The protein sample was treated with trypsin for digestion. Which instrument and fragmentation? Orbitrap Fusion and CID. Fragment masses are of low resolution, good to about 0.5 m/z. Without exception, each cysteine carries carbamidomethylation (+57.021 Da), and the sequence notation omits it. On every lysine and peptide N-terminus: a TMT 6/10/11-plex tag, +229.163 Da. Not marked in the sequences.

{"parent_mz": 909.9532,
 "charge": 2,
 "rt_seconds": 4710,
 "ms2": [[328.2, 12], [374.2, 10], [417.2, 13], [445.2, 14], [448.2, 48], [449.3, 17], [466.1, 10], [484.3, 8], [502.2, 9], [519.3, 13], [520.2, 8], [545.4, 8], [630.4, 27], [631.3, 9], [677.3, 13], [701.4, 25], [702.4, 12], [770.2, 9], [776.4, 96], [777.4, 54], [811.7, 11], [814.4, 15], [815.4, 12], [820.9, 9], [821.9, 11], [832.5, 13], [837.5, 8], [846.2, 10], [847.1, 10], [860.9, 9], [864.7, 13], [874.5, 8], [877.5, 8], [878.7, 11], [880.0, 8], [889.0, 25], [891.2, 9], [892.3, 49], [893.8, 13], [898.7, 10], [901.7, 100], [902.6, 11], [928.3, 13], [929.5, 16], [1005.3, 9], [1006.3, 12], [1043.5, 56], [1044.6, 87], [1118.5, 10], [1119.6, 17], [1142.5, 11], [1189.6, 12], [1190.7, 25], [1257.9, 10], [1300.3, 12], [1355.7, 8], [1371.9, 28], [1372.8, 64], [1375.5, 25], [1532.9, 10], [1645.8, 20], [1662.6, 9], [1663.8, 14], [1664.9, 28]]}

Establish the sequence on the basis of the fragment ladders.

The neutral mass of the precursor (m/z 909.9532, 2+) is 1817.892 Da.

Stepping through the y ions from the C-terminus, beginning from water plus a proton (19.018):
y? 448.2: +429.2 = an unread stretch
y? 677.3: +229.1 = possibly D + N, or Q + T (order not shown)
y? 776.4: +99.1 = V
y? 891.2: +114.8 = D
y? 1005.3: +114.1 = N
y? 1118.5: +113.2 = L/I
y? 1189.6: +71.1 = A
y? 1532.9: +343.3 = an unread stretch
From: last y ion; to: whole peptide (MH+); difference: 286.0 = G with the terminal +229.16

b-ion series, N-terminus onward, starting at 1.007 (a proton):
b2 374.2: +373.2 = possibly G + S, after taking off the terminal +229.16 (order not shown)
b3 445.2: +71.0 = A
b4 502.2: +57.0 = G
b5 630.4: +128.2 = Q
b6 701.4: +71.0 = A
b7 814.4: +113.0 = L/I
b8 928.3: +113.9 = N
b9 1043.5: +115.2 = D
b10 1142.5: +99.0 = V

Joining the ladders at b 374.2 and y 1532.9: 87.2 = S

From these steps alone: GSAGQALNDV<229.1><429.2>. Read L as L or I.

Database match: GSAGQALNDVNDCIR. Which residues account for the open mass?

- ND: calculated 229.070, observed 229.1
- C[+57.0215]IR: calculated 429.216, observed 429.2
The peptide's calculated mass is 1817.889 Da.

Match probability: 99%
Assignments: 776.4 (y6), 1043.5 (b9), 777.4 (y6 isotope), 448.2 (y3), 630.4 (b5), 701.4 (b6), 449.3 (y3 isotope), 814.4 (b7), 445.2 (b3), 928.3 (b8), 677.3 (y5), 417.2 (a3), 702.4 (b6 isotope), 1189.6 (y10), 1142.5 (b10), 374.2 (b2), 1532.9 (y14), 1118.5 (y9), 891.2 (y7), 1005.3 (y8), 631.3 (b5 isotope), 502.2 (b4), 484.3 (b4-H2O), 545.4 (y4-H2O)